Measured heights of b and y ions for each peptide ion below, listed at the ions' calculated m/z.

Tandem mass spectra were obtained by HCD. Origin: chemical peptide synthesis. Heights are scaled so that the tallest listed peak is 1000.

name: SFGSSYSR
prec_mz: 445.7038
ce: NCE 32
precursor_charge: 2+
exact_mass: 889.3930
mz: [175.12, 235.11, 262.15, 292.13, 425.21, 512.25, 599.28, 656.30, 803.37]
intensity: [40, 110, 20, 30, 30, 90, 120, 1000, 20]
ann: ["y1", "b2", "y2", "b3", "y3", "y4", "y5", "y6", "y7"]

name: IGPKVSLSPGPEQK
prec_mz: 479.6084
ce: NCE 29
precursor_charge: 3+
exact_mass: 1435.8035
mz: [147.11, 171.11, 251.14, 275.17, 328.17, 348.23, 371.69, 391.74, 396.26, 495.33, 501.27, 558.29, 582.36, 655.34, 662.37, 695.45, 742.37, 782.48, 936.55, 942.49, 1041.56]
intensity: [80, 60, 20, 70, 1000, 10, 80, 30, 10, 10, 190, 310, 190, 790, 40, 330, 70, 250, 10, 30, 10]
ann: ["y1", "b2", "y4 2+", "y2", "y6 2+", "b7 2+", "y7 2+", "b8 2+", "b4", "b5", "y4", "y5", "b6", "y6", "y13 2+", "b7", "y7", "b8", "b10", "y9", "y10"]

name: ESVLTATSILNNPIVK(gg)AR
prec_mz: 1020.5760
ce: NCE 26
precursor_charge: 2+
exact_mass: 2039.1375
mz: [175.12, 246.16, 316.15, 429.23, 488.29, 530.28, 587.36, 601.32, 702.37, 720.42, 755.94, 789.40, 797.50, 806.46, 863.00, 902.48, 911.54, 912.54, 1015.57, 1025.59, 1129.61, 1138.67, 1243.65, 1251.75, 1338.79, 1439.83, 1453.79, 1510.87, 1552.86, 1611.92, 1725.00]
intensity: [120, 190, 140, 80, 310, 80, 150, 100, 130, 30, 50, 80, 520, 150, 170, 80, 370, 100, 90, 720, 60, 1000, 140, 340, 490, 460, 30, 230, 30, 160, 20]
ann: ["y1", "y2", "b3", "b4", "y3", "b5", "y4", "b6", "b7", "y12 2+", "y13 2+", "b8", "y6", "y14 2+", "y15 2+", "b9", "y7", "y16 2+", "b10", "y8", "b11", "y9", "b12", "y10", "y11", "y12", "b14", "y13", "b15", "y14", "y15"]

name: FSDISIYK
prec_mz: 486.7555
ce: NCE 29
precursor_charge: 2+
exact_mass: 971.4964
mz: [147.11, 235.11, 310.18, 350.13, 423.26, 510.29, 623.38, 738.40, 825.44]
intensity: [80, 160, 340, 100, 70, 230, 190, 690, 1000]
ann: ["y1", "b2", "y2", "b3", "y3", "y4", "y5", "y6", "y7"]

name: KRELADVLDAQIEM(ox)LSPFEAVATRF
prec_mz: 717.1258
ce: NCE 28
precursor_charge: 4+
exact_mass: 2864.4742
mz: [166.09, 322.19, 332.69, 357.20, 406.73, 423.24, 451.59, 463.28, 494.27, 494.60, 519.27, 520.79, 543.62, 556.31, 562.79, 593.34, 610.32, 620.34, 664.38, 676.88, 713.39, 741.40, 793.42, 814.92, 871.46, 900.81, 914.98, 940.49, 1037.04, 1037.54, 1040.57, 1101.56, 1124.57, 1137.08]
intensity: [330, 70, 20, 40, 90, 230, 40, 80, 770, 90, 470, 200, 240, 130, 50, 440, 160, 500, 500, 410, 80, 380, 400, 650, 260, 50, 700, 150, 150, 1000, 60, 160, 100, 190]
ann: ["y1", "y2", "y6 2+", "b6 2+", "b7 2+", "y3", "b12 3+", "b8 2+", "y4", "b13 3+", "y9 2+", "b9 2+", "b14 3+", "b10 2+", "y10 2+", "y5", "b16 3+", "b11 2+", "y6", "b12 2+", "b6", "b13 2+", "y7", "b14 2+", "b15 2+", "b24 3+", "b16 2+", "y8", "b18 2+", "y9", "b9", "b19 2+", "y10", "b20 2+"]

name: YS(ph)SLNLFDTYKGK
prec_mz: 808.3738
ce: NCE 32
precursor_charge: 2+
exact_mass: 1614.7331
mz: [147.11, 204.13, 331.07, 332.23, 418.10, 486.26, 495.29, 543.28, 596.34, 599.83, 711.37, 858.44, 971.52, 1085.56, 1198.65, 1285.68]
intensity: [60, 450, 50, 300, 10, 20, 180, 70, 380, 50, 470, 1000, 420, 590, 170, 50]
ann: ["y1", "y2", "b2", "y3", "b3", "y8 2+", "y4", "y9 2+", "y5", "y10 2+", "y6", "y7", "y8", "y9", "y10", "y11"]